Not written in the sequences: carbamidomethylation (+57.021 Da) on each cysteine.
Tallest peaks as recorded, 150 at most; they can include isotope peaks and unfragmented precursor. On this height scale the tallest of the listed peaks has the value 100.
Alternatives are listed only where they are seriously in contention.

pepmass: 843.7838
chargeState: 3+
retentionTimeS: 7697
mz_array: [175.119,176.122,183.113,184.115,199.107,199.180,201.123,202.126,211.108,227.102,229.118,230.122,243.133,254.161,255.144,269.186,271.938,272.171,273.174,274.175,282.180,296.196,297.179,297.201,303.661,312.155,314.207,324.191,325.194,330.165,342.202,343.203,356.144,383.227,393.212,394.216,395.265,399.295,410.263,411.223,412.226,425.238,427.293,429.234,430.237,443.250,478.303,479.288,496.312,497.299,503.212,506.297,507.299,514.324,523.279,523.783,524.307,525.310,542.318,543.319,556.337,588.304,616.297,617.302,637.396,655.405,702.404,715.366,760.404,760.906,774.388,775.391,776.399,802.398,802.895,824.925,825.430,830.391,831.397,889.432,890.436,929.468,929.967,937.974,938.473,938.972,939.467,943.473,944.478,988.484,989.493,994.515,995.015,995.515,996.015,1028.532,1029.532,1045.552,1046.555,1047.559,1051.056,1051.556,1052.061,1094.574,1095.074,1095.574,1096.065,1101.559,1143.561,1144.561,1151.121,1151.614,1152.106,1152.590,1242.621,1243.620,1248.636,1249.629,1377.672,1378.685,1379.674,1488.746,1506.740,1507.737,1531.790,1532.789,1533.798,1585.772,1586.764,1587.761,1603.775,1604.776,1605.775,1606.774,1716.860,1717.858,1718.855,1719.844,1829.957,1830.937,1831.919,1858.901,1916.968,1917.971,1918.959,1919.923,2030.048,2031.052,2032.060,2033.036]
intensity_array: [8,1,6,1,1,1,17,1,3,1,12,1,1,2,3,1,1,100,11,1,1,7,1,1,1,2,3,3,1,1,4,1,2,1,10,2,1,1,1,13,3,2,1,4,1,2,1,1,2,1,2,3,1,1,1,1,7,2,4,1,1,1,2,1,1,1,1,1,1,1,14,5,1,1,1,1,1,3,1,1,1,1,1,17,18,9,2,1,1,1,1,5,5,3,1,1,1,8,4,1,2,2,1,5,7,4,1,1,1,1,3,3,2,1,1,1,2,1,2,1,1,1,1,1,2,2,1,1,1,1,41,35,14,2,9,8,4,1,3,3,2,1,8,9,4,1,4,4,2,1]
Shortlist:
1) EVISLIPEEFIVDGFQGIRDPR 0.90
Precursor error: +0.8 ppm
Matched intensity: 56%
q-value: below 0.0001
From protein: Cell division protein FtsA (ftsA, A0AAX1JZP4)
Position in protein: 124-145
Measured neutral mass: 2528.330 Da
Order taken from the database: E1-V2, P7-E8, F10-D13, G14-D20
Peaks accounted for:
m/z 175.119: y1+
m/z 176.122: y1+ iso1
m/z 199.107: int. PE-CO
m/z 201.123: a2+
m/z 202.126: a2+ iso1
m/z 211.108: b2-H2O+
m/z 227.102: int. PE
m/z 229.118: b2+
m/z 230.122: b2+ iso1
m/z 254.161: y2-H2O+
m/z 255.144: y2-NH3+
m/z 272.171: y2+
m/z 273.174: y2+ iso1
m/z 274.175: y2+ iso2
m/z 314.207: a3+
m/z 324.191: b3-H2O+
m/z 325.194: b3-H2O+ iso1
m/z 342.202: b3+
m/z 343.203: b3+ iso1
m/z 356.144: int. PEE
m/z 411.223: b4-H2O+
m/z 412.226: b4-H2O+ iso1
m/z 427.293: int. ISLI
m/z 429.234: b4+
m/z 430.237: b4+ iso1
m/z 503.212: int. PEEF
m/z 514.324: a5+
m/z 523.279: y9++
m/z 523.783: y9++ iso1
m/z 524.307: b5-H2O+
m/z 525.310: b5-H2O+ iso1
m/z 542.318: b5+
m/z 543.319: b5+ iso1
m/z 616.297: int. PEEFI
m/z 617.302: int. PEEFI iso1
m/z 637.396: b6-H2O+
m/z 655.405: b6+
m/z 715.366: int. PEEFIV
m/z 760.404: y13++
m/z 760.906: y13++ iso1
m/z 824.925: y14++
m/z 825.430: y14++ iso1
m/z 929.468: y16-NH3++
m/z 929.967: y16-NH3++ iso1
m/z 937.974: y16++
m/z 938.473: y16++ iso1
m/z 938.972: y16++ iso2
m/z 939.467: y16++ iso3
m/z 994.515: y17++
m/z 995.015: y17++ iso1
m/z 995.515: y17++ iso2
m/z 996.015: y17++ iso3
m/z 1028.532: y9-NH3+
m/z 1029.532: y9-NH3+ iso1
m/z 1045.552: y9+
m/z 1046.555: y9+ iso1
m/z 1047.559: y9+ iso2
m/z 1051.056: y18++
m/z 1051.556: y18++ iso1
m/z 1052.061: y18++ iso2
m/z 1094.574: y19++
m/z 1095.074: y19++ iso1
m/z 1095.574: y19++ iso2
m/z 1143.561: y10-NH3+
m/z 1144.561: y10-NH3+ iso1
m/z 1151.121: y20++
m/z 1151.614: y20++ iso1
m/z 1152.106: y20++ iso2
m/z 1242.621: y11-NH3+
m/z 1243.620: y11-NH3+ iso1

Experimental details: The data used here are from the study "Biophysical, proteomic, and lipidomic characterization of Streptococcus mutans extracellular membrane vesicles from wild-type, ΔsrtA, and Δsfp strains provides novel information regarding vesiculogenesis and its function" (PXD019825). Sample source (organism): Streptococcus mutans serotype C. Conditions of this sample: material: cytoplasmic membrane; medium: Terleckyj defined medium; genotype: wild type. The digesting enzyme was trypsin. The instrument in this experiment was Q Exactive HF.